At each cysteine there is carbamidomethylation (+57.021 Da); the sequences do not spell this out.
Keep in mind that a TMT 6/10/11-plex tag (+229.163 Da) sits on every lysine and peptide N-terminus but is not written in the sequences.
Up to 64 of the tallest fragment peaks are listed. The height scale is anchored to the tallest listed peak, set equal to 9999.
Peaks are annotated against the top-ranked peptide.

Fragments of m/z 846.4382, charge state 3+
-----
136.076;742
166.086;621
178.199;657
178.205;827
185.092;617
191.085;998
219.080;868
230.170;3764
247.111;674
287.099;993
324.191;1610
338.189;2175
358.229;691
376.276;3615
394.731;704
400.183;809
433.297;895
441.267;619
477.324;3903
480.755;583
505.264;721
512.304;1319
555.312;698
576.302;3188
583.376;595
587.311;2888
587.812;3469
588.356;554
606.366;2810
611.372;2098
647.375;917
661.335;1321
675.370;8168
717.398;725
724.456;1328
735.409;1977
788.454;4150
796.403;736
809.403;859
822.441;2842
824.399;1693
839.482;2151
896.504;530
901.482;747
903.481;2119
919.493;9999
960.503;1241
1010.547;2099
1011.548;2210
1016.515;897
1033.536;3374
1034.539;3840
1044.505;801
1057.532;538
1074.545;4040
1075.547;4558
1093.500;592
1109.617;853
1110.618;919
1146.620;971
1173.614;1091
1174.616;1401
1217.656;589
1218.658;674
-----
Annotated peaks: y1 +K 376.276; y2 +T 477.324; y3 +E 606.366; y4 +E 735.409; y5 +S 822.441; y6 +P 919.493; y7 +N 1033.536; y8 +I 1146.620; y9 +A 1217.656; b2 +GA 358.229; b3 +M[Oxidation] 505.264; b4 +A 576.302; b5 +V 675.370; b6 +I 788.454; b7 +D 903.481; b8 +G 960.503; b9 +N 1074.545; b10 +V 1173.614; y3-H2O 588.356; y4-H2O 717.398; y6-H2O 901.482; y7-NH3 1016.515; y13-NH3++ 809.403; b3-CH4SO 441.267; b4-CH4SO 512.304; b5-CH4SO 611.372; b6-CH4SO 724.456; b7-CH4SO 839.482; b8-CH4SO 896.504; b9-CH4SO 1010.547; b10-CH4SO 1109.617; a5 647.375; internal PS 185.092; internal AM[Oxidation]-CO 191.085; internal AM[Oxidation] 219.080; internal VM[Oxidation] 247.111; internal DGN 287.099; internal IDGN 400.183; whole tag 230.170; b9-CH4SO 13C 1011.548; y7 13C 1034.539; b9 13C 1075.547; b10-CH4SO 13C 1110.618; b10 13C 1174.616; y9 13C 1218.658
Match: GAM[Oxidation]AVIDGNVM[Oxidation]AINPSEETK - firm
Chemical formula: C101[13C]8H183N25[15N]2O37S2 | Precursor mass error: +0.4 ppm | Explained intensity: 81% | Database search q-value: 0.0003 | Source protein: Clustered mitochondria protein homolog (Cluh, Q5SW19) | Protein positions: 396-415 | Measured neutral mass: 2536.293 Da

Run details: The material is from Mus musculus. The sample: run type: fraction series; material: liver; genotype: Hlcs floxed; time: 24 h fasted; tmt mix: eGFP-injected control and iCre-injected Hlcs liver knockout; fraction: 16. Cleavage enzyme: trypsin. Precursors were fragmented using HCD; instrument: Orbitrap Fusion Lumos.